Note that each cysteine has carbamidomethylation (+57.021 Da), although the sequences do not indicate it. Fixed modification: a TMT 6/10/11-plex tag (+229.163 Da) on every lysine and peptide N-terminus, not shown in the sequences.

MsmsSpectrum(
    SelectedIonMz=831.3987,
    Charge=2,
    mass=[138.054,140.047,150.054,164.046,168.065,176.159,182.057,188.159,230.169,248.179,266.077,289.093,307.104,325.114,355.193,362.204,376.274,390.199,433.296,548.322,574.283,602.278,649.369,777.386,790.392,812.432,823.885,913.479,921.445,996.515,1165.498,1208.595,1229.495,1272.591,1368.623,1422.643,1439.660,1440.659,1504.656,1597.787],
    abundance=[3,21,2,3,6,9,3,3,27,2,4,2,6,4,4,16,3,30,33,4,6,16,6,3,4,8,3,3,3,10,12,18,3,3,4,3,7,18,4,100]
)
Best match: CPDM[Oxidation]TYTDGK (prob. 99%)
Modified residues: oxidation on M4
Elemental formula: C64[13C]8H114N14[15N]2O24S2
Calculated monoisotopic mass: 1660.7842 Da
Measured neutral mass: 1660.783 Da
Order not shown by the fragments: P2-D3
Ion assignments: 230.169 cleaved tag, 362.204 a1, 376.274 y1, 390.199 b1, 433.296 y2, 548.322 y3, 574.283 a3, 602.278 b3, 649.369 y4, 812.432 y5, 913.479 y6, 996.515 y7-CH4SO, 1165.498 b8-CH4SO, 1208.595 y9-CH4SO, 1229.495 b8, 1272.591 y9

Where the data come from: In terms of species, the sample is from Nematostella vectensis. The sample: material: decellularized mesoglea (extracellular matrix). Proteolysis was carried out with trypsin. The mass spectrometer used for acquisition was Q Exactive.